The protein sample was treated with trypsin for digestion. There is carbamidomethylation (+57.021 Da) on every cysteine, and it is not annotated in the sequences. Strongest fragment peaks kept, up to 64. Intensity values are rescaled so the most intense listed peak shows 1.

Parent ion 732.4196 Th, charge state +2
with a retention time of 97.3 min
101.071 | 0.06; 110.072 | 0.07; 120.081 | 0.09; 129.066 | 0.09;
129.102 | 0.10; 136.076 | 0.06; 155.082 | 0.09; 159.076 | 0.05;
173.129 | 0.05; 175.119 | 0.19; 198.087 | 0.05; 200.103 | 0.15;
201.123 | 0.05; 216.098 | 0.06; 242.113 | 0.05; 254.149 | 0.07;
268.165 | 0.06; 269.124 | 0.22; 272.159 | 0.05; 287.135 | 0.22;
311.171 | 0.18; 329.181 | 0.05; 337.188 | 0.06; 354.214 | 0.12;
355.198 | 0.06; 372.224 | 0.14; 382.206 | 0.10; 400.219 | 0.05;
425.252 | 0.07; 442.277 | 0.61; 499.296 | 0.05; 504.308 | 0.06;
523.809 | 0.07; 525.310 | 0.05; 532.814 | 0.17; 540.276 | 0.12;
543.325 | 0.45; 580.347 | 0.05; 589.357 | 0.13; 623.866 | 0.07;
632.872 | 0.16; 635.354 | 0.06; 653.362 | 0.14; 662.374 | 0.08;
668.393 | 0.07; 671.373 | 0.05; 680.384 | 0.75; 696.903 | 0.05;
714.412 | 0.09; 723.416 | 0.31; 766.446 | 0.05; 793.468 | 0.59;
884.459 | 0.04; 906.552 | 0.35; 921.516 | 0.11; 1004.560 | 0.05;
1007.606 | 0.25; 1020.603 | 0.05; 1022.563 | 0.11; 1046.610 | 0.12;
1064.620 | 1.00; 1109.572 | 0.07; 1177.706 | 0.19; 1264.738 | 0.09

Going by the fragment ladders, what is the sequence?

For precursor m/z 732.4196 and charge 2+: neutral mass 1462.825 Da.

y ladder (C-terminus first), start = water + proton (19.018):
y1 175.119: +156.101 = R
y 442.277: +267.158 = a gap, left open
y 543.325: +101.048 = T
y 680.384: +137.059 = H
y 793.468: +113.084 = L/I
y 906.552: +113.084 = L/I
y 1007.606: +101.054 = T
y 1064.620: +57.014 = G
y 1177.706: +113.086 = L/I
y 1264.738: +87.032 = S
Final y -> MH+: 199.09 = tentatively A + Q, order unknown

b-ion ladder, read starting at the N-terminus, from a single proton (1.007):
b 129.066: +128.059 = tentatively Q, or A + G, order unknown
b 200.103: +71.037 = A
b 287.135: +87.032 = S
b 400.219: +113.084 = L/I
b 671.373: +271.154 = a gap, left open
b 921.516: +250.143 = tentatively H + L/I, order unknown
b 1022.563: +101.047 = T

Putting the steps together: {128.059}ASLGTLLHT{267.158}R. This is not a full sequence. L stands for leucine or isoleucine, which have the same mass.

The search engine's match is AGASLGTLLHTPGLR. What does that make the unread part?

128.059 Da is AG, whose residues add up to 128.059.
267.158 Da is PGL, whose residues add up to 267.158.
The whole peptide comes to 1462.826 Da, against 1462.825 measured.

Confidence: very high
Annotation: 175.119: y1, 442.277: y4, 543.325: y5, 680.384: y6, 793.468: y7, 906.552: y8, 1007.606: y9, 504.308: y9++, 1064.620: y10, 532.814: y10++, 1177.706: y11, 589.357: y11++, 1264.738: y12, 632.872: y12++, 668.393: y13++, 696.903: y14++, 129.066: b2, 200.103: b3, 287.135: b4, 400.219: b5, 671.373: b8, 921.516: b10, 1022.563: b11, 425.252: y4-NH3, 525.310: y5-H2O, 662.374: y6-H2O, 1046.610: y10-H2O, 523.809: y10-H2O++, 580.347: y11-H2O++, 623.866: y12-H2O++, 269.124: b4-H2O, 382.206: b5-H2O, 540.276: b7-H2O, 653.362: b8-H2O, 766.446: b9-H2O, 1004.560: b11-H2O, 101.071: a2, 372.224: a5, 723.416: parent-H2O++, 155.082: PG internal, 159.076: AS internal, 173.129: SL-CO internal, 198.087: GAS-H2O internal, 201.123: SL internal, 216.098: GAS internal, 254.149: ASL-H2O internal, 268.165: PGL internal, 272.159: ASL internal, 329.181: GASL internal, 110.072: Imm-H